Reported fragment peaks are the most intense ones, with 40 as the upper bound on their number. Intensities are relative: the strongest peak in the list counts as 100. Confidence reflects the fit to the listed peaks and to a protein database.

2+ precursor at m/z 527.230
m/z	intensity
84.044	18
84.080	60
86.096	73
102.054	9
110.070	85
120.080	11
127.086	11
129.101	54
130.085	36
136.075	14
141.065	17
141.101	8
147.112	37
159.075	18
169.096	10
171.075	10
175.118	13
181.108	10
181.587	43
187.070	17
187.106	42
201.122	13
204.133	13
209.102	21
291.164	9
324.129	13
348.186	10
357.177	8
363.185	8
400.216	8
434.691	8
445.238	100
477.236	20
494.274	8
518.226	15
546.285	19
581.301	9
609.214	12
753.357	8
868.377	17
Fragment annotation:
ion	m/z
y1	147.112
y2	204.133
y3	291.164
y4	348.186
y5	445.238
y6	546.285
b2	187.070
b4	357.177
b6	609.214
y1-H2O	129.101
y1-NH3	130.085
y2-NH3	187.106
a2	159.075
precursor-H2O^2	518.226
immonium K-NH3	84.080
immonium L/I	86.096
Putative peptide: ADIGC[+47.9847]TPGSGK (good)
Matched intensity: 57%
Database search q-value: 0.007
Protein: Complement C3 (C3, P01024)
Position in protein: 623-633
Observed mass: 1052.445 Da

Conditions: Sample organism: Homo sapiens. Conditions of this sample: material: sural nerve tissue, fresh frozen; extract: RIPA buffer then 8 M urea, Bullet Blender; dose: 4700 µg tissue. Cleavage enzyme: trypsin. Which instrument and fragmentation? Orbitrap Eclipse and HCD.